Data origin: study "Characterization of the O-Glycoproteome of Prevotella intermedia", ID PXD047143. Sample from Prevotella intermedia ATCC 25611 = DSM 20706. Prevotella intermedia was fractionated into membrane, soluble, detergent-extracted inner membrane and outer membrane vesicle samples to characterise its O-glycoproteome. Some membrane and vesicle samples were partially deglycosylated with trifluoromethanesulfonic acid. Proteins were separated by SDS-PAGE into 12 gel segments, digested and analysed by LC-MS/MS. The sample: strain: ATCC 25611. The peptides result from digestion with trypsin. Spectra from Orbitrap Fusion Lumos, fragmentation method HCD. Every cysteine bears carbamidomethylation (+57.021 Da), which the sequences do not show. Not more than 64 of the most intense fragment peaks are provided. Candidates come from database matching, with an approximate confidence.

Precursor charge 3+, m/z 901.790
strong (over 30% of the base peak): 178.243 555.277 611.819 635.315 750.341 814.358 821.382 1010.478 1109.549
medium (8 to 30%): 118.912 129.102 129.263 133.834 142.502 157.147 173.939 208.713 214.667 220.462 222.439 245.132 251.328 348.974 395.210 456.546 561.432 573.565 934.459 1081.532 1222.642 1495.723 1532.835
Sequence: MALEHMTPVVLLTDAFIAN(+0.98)GSSAWK (prob. 0.90)
Chemical formula: C122H191N29O36S2 | Theoretical neutral mass: 2702.3448 Da | Share of listed intensity explained: 50% | Bond coverage: 9 of 24 | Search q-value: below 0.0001 | Measured neutral mass: 2702.348 Da | Residues the ladder does not order: M1-T7, P8-V9, L12-A15, G20-K25
Fragment annotation:
635.315 → y_6+
750.341 → y_7+
821.382 → y_8+
934.459 → y_9+
1081.532 → y_10+
814.358 → b_7+
1010.478 → b_9+
1109.549 → b_10+
555.277 → b_10++
1222.642 → b_11+
611.819 → b_11++
129.102 → y_1-H2O+